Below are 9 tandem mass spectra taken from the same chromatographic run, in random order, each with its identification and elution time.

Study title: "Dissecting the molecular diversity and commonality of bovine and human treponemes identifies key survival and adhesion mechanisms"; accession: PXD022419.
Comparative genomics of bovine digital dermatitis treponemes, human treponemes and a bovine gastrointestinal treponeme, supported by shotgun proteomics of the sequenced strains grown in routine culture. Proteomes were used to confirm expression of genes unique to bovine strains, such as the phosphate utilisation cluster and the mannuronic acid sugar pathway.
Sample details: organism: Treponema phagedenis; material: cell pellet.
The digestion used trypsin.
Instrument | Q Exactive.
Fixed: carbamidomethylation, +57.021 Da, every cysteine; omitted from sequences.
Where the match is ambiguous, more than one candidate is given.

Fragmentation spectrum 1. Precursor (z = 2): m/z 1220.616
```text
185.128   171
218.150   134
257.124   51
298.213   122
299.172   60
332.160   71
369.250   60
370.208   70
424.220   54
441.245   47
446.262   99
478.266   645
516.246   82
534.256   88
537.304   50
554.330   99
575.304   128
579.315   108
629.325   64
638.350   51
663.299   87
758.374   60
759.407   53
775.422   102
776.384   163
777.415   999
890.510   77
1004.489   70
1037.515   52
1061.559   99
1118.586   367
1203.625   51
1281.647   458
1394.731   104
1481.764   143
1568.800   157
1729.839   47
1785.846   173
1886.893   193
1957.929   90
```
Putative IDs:
1) AIIANATGCSSIYGGNLPTTPYAK 0.99
What each peak is:
* 185.128 = b2
* 218.150 = y2
* 257.124 = internal ANA
* 298.213 = b3
* 299.172 = internal IAN
* 332.160 = internal PYA
* 369.250 = b4
* 370.208 = internal IANA
* 478.266 = y4
* 537.304 = b6-NH3
* 554.330 = b6
* 579.315 = y5
* 638.350 = b7-NH3
* 759.407 = y7-H2O
* 776.384 = y15-NH3++
* 777.415 = y7
* 1061.559 = y10
* 1118.586 = y11
* 1281.647 = y12
* 1394.731 = y13
* 1481.764 = y14
* 1568.800 = y15
* 1785.846 = y17
* 1886.893 = y18
* 1957.929 = y19
RT: 55.7 min

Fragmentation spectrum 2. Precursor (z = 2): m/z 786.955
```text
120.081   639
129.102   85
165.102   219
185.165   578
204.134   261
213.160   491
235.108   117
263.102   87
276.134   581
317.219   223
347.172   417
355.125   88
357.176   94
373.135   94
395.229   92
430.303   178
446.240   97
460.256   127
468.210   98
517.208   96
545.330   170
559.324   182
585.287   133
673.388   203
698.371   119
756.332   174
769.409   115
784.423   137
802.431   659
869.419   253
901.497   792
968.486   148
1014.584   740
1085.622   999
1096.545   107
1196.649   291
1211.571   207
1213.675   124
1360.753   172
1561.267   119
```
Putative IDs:
1) LVFQALVEQDLLGK 0.99
What each peak is:
* 120.081 = immonium F
* 129.102 = y1-H2O
* 185.165 = a2
* 204.134 = y2
* 213.160 = b2
* 276.134 = internal FQ
* 317.219 = y3
* 347.172 = internal FQA
* 355.125 = internal EQD-H2O
* 357.176 = internal VEQ
* 373.135 = internal EQD
* 430.303 = y4
* 446.240 = internal VFQA
* 460.256 = internal FQAL
* 545.330 = y5
* 559.324 = b5
* 673.388 = y6
* 784.423 = y7-H2O
* 802.431 = y7
* 901.497 = y8
* 1014.584 = y9
* 1085.622 = y10
* 1196.649 = y11-NH3
* 1213.675 = y11
* 1360.753 = y12
RT: 74.3 min

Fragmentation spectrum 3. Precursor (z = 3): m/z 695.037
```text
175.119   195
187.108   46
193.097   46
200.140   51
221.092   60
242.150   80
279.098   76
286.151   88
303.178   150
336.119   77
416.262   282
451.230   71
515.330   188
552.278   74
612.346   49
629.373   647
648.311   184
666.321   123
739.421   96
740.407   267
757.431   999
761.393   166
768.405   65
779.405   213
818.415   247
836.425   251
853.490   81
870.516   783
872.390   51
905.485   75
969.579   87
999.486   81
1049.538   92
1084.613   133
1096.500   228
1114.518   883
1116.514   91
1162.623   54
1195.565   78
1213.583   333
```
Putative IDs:
1) ELAHTNLGYDVLQNVLQR 0.99
What each peak is:
* 175.119 = y1
* 193.097 = internal GY-CO
* 221.092 = internal GY
* 242.150 = internal LQ
* 279.098 = internal YD
* 286.151 = y2-NH3
* 303.178 = y2
* 336.119 = internal GYD
* 416.262 = y3
* 451.230 = b4
* 515.330 = y4
* 552.278 = b5
* 612.346 = y5-NH3
* 629.373 = y5
* 648.311 = b6-H2O
* 666.321 = b6
* 740.407 = y6-NH3
* 757.431 = y6
* 761.393 = b7-H2O
* 779.405 = b7
* 818.415 = b8-H2O
* 836.425 = b8
* 853.490 = y7-NH3
* 870.516 = y7
* 969.579 = y8
* 999.486 = b9
* 1084.613 = y9
* 1096.500 = b10-H2O
* 1114.518 = b10
* 1195.565 = b11-H2O
* 1213.583 = b11
RT: 64.9 min

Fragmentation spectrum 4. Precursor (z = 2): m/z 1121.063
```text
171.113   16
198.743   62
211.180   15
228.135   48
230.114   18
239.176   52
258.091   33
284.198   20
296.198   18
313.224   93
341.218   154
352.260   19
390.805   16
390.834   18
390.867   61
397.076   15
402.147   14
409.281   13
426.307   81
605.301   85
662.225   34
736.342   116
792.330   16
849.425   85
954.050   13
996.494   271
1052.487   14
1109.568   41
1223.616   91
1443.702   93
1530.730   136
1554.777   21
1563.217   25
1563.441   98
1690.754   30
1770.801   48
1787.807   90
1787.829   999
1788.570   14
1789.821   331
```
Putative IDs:
1) LGIGIPCSGYNIFIMGASGTGR 0.99
What each peak is:
* 171.113 = b2
* 228.135 = internal NI
* 258.091 = internal PC
* 284.198 = b3
* 313.224 = a4
* 341.218 = b4
* 402.147 = internal PCSG
* 605.301 = y7
* 736.342 = y8
* 849.425 = y9
* 996.494 = y10
* 1109.568 = y11
* 1223.616 = y12
* 1443.702 = y14
* 1530.730 = y15
* 1690.754 = y16
* 1770.801 = y17-NH3
* 1787.829 = y17
RT: 75.2 min

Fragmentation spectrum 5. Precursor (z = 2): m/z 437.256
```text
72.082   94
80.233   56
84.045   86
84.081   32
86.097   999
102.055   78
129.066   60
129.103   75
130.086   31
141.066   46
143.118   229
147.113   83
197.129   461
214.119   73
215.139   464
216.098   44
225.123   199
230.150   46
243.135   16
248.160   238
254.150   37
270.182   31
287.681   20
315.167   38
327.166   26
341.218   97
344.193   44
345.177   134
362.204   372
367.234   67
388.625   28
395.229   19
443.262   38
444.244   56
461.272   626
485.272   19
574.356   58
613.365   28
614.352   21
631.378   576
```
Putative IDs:
1) ELGLVNTK 0.99
What each peak is:
* 72.082 = immonium V
* 84.045 = immonium E-H2O
* 84.081 = immonium K-NH3
* 86.097 = immonium L/I
* 102.055 = a1
* 129.103 = y1-H2O
* 130.086 = y1-NH3
* 147.113 = y1
* 214.119 = internal VN
* 215.139 = a2
* 216.098 = internal NT
* 225.123 = b2-H2O
* 230.150 = y2-H2O
* 243.135 = b2
* 248.160 = y2
* 270.182 = internal GLV
* 287.681 = y5++
* 315.167 = internal VNT
* 344.193 = y3-H2O
* 345.177 = y3-NH3
* 362.204 = y3
* 395.229 = b4-H2O
* 443.262 = y4-H2O
* 444.244 = y4-NH3
* 461.272 = y4
* 574.356 = y5
* 613.365 = y6-H2O
* 614.352 = y6-NH3
* 631.378 = y6
RT: 34.0 min

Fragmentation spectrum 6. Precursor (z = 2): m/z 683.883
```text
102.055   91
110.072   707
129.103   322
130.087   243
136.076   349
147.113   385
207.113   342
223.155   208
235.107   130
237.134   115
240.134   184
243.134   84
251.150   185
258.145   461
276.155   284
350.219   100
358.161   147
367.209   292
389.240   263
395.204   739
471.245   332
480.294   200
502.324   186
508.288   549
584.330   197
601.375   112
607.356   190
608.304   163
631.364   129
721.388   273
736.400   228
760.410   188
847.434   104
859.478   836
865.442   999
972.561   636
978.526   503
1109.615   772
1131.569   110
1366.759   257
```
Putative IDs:
1) ASVHIVEEIIEK 0.99
What each peak is:
* 102.055 = immonium E
* 110.072 = immonium H
* 129.103 = y1-H2O
* 130.087 = y1-NH3
* 147.113 = y1
* 223.155 = internal HI-CO
* 237.134 = internal VH
* 240.134 = b3-H2O
* 243.134 = internal EI
* 251.150 = internal HI
* 258.145 = b3
* 276.155 = y2
* 350.219 = internal VHI
* 358.161 = internal VEE
* 367.209 = a4
* 389.240 = y3
* 395.204 = b4
* 471.245 = internal IVEE
* 480.294 = a5
* 502.324 = y4
* 508.288 = b5
* 607.356 = b6
* 631.364 = y5
* 736.400 = b7
* 760.410 = y6
* 847.434 = b8-H2O
* 859.478 = y7
* 865.442 = b8
* 972.561 = y8
* 978.526 = b9
* 1109.615 = y9
* 1366.759 = precursor
RT: 46.9 min

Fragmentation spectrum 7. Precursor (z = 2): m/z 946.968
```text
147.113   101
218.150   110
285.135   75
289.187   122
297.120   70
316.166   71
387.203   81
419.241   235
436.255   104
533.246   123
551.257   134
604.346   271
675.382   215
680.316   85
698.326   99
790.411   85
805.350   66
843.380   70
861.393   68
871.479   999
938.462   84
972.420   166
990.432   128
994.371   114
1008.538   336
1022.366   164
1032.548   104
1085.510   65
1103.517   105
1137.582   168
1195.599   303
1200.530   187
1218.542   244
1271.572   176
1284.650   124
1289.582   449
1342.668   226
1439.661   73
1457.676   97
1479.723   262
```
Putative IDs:
1) EQGVHFYEIDAPAFAAK 0.99
What each peak is:
* 147.113 = y1
* 218.150 = y2
* 285.135 = internal HF
* 289.187 = y3
* 297.120 = b3-H2O
* 316.166 = internal PAF
* 387.203 = internal APAF
* 436.255 = y4
* 533.246 = b5-H2O
* 551.257 = b5
* 604.346 = y6
* 675.382 = y7
* 680.316 = b6-H2O
* 698.326 = b6
* 790.411 = y8
* 843.380 = b7-H2O
* 861.393 = b7
* 972.420 = b8-H2O
* 990.432 = b8
* 1085.510 = b9-H2O
* 1103.517 = b9
* 1195.599 = y11
* 1200.530 = b10-H2O
* 1218.542 = b10
* 1271.572 = b11-H2O
* 1289.582 = b11
* 1342.668 = y12
* 1439.661 = b13-H2O
* 1457.676 = b13
* 1479.723 = y13
Probably co-isolated: GFEDCFEHPQNIPFR, 2+, precursor 946.92. Ions: y3 419.241, y7 871.479, y8 1008.538, b8 1022.366, y9 1137.582, y10 1284.650
RT: 55.4 min

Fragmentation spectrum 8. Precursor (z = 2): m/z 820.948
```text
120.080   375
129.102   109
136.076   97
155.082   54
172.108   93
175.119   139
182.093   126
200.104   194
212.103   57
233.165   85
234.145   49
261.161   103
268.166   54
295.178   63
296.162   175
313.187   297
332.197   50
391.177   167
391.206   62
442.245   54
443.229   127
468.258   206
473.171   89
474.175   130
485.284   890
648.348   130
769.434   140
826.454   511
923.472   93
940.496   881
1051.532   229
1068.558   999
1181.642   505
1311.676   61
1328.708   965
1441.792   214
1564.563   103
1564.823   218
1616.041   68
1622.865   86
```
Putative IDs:
1) QAIFLQNGGNIPNVR 0.99
What each peak is:
* 120.080 = immonium F
* 172.108 = a2
* 175.119 = y1
* 182.093 = b2-H2O
* 200.104 = b2
* 212.103 = internal PN
* 233.165 = internal IF-CO
* 261.161 = internal IF
* 295.178 = b3-H2O
* 296.162 = b3-NH3
* 313.187 = b3
* 332.197 = internal AIF
* 442.245 = b4-H2O
* 443.229 = b4-NH3
* 468.258 = y4-NH3
* 485.284 = y4
* 769.434 = y7
* 826.454 = y8
* 923.472 = y9-NH3
* 940.496 = y9
* 1051.532 = y10-NH3
* 1068.558 = y10
* 1181.642 = y11
* 1311.676 = y12-NH3
* 1328.708 = y12
* 1441.792 = y13
RT: 51.8 min

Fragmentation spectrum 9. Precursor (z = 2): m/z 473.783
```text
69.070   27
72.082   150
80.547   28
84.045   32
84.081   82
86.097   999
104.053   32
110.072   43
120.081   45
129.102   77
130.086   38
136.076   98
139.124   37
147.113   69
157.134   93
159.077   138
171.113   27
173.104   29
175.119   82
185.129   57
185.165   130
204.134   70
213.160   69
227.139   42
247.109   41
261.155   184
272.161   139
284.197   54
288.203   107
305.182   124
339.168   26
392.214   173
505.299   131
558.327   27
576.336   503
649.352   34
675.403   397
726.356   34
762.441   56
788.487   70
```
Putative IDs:
1) SAIVALSTGK 0.99
What each peak is:
* 72.082 = immonium V
* 84.081 = immonium K-NH3
* 86.097 = immonium L/I
* 129.102 = y1-H2O
* 130.086 = y1-NH3
* 147.113 = y1
* 157.134 = internal AI-CO
* 159.077 = b2
* 171.113 = internal VA
* 185.129 = internal AI
* 185.165 = internal IV-CO
* 204.134 = y2
* 213.160 = internal IV
* 272.161 = b3
* 284.197 = internal AIV
* 305.182 = y3
* 392.214 = y4
* 505.299 = y5
* 558.327 = y6-H2O
* 576.336 = y6
* 675.403 = y7
* 788.487 = y8
RT: 35.3 min